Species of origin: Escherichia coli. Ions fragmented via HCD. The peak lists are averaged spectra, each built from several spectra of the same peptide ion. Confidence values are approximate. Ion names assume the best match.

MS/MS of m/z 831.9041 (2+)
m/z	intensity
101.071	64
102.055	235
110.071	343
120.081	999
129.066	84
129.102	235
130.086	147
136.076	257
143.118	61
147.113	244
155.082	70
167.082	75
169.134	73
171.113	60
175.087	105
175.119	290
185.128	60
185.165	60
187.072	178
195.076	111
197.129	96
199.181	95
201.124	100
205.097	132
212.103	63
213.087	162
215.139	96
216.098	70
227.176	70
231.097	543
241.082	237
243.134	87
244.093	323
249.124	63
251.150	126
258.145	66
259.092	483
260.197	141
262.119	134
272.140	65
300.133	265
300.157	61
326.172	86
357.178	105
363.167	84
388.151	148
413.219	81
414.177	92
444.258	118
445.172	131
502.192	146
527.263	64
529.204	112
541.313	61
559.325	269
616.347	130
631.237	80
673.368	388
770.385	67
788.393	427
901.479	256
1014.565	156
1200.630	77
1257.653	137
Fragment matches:
mz,ion
102.06,a1
120.08,imm F
129.10,y1-H2O
130.09,y1-NH3
147.11,y1
155.08,int. GP
187.07,int. GE
199.18,int. LI-CO
205.10,int. FG
212.10,int. GGP
215.14,int. EL-CO
227.18,int. LI
231.10,a2
241.08,b2-H2O
243.13,int. EL
244.09,int. GGE
259.09,b2
260.20,y2
262.12,int. FGG
272.14,int. PW(ox)-CO
300.13,int. PW(ox)
300.16,int. GEL
357.18,int. GGEL
388.15,b3-H2O
413.22,int. PW(ox)L
414.18,int. GGPW(ox)
444.26,y3-H2O
445.17,b4-H2O
502.19,b5-H2O
541.31,y4-H2O
559.33,y4
616.35,y5
631.24,b6-H2O
673.37,y6
770.39,y7-H2O
788.39,y7
901.48,y8
1014.57,y9
1200.63,y11
1257.65,y12
Peptide call: EEFGGELIDGGPW(ox)LK (prob. 98%)
Modified residues: oxidation on W13
Calculated mass: 1661.7937 Da
Matched intensity: 74%
Cleavages seen: 11 of 14
Protein: Isocitrate dehydrogenase [NADP] (icd, P08200)